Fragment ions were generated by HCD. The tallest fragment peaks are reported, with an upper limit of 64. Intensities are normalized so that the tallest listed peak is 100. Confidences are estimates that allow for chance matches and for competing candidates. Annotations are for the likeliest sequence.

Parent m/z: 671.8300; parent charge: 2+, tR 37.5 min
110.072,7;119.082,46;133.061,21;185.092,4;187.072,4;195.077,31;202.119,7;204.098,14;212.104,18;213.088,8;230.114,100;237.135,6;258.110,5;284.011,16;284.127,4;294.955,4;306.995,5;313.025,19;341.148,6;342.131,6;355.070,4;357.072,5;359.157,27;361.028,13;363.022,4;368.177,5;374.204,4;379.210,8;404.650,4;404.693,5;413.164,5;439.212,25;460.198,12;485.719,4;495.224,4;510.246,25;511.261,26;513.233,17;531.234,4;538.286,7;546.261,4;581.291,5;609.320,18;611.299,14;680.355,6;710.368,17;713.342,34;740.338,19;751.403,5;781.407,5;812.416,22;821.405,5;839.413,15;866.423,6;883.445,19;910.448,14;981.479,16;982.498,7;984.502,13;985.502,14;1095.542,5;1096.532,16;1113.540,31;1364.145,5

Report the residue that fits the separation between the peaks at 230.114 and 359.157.
The residue matching the gap of 129.043 is glutamate (E), residue mass 129.043.

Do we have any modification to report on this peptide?
No, none to report.

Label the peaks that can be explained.
133.06 = y1 +N, 204.10 = y2 +A, 374.20 = y4 +VA, 511.26 = y5 +H, 713.34 = y7 +AM, 812.42 = y8 +V, 883.45 = y9 +A, 984.50 = y10 +T, 1113.54 = y11 +E, 230.11 = b2 +TQ, 359.16 = b3 +E, 187.07 = y2-NH3, 258.11 = y3-NH3, 866.42 = y9-NH3, 212.10 = b2-H2O, 213.09 = b2-NH3, 341.15 = b3-H2O, 342.13 = b3-NH3, 513.23 = b5-H2O, 202.12 = a2, 237.14 = internal HV, 368.18 = internal MHV, 379.21 = internal HVAA, 439.21 = internal VAMH, 110.07 = imm. H, 985.50 = y10 iso1

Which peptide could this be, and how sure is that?
TQETAVAMHVAAN
Reliability: high

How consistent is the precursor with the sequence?
Calculation gives m/z 671.8246, hence an error of +8.0 ppm.